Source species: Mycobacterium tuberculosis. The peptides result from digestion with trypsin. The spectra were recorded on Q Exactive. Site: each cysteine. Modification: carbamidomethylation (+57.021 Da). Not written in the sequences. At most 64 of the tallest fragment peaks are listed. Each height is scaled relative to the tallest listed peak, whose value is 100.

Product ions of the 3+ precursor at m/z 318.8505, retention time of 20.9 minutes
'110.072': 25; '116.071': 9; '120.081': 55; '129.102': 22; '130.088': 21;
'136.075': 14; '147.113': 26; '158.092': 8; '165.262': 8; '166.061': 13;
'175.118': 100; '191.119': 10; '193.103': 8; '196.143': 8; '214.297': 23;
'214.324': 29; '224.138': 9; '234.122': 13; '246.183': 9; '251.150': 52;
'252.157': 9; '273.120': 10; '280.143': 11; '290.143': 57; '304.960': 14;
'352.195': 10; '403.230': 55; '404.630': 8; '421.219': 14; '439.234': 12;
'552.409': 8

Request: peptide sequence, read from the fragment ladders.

The neutral mass is 953.530 Da for the 3+ precursor at m/z 318.8505.

Reading from the C-terminal end, the y series starts at water plus a proton (19.018):
y1 175.118: +156.100 = R
y2 290.143: +115.025 = D
y3 403.230: +113.087 = L/I
Gap between the last y ion and the whole peptide (MH+): 551.31 = a gap, not read here

The b series is read from the N-terminus and starts from a proton (1.007):
b2 251.150: +250.143 = a gap that fits H + L/I (order open)
b3 352.195: +101.045 = T
b4 439.234: +87.039 = S

From b 439.234, y 403.230 and the neutral mass: 113.08 = L/I

These steps get as far as <250.143>TSLLDR, leaving the gaps open. Each L may be isoleucine.

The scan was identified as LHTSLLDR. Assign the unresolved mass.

The gap of 250.143 is LH, calculated 250.143.
Peptide mass: 953.529 Da (calculated).

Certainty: secure, 99%
Peak annotations: 175.118: y1; 290.143: y2; 403.230: y3; 251.150: b2; 352.195: b3; 439.234: b4; 158.092: y1-NH3; 273.120: y2-NH3; 421.219: b4-H2O; 110.072: imm. H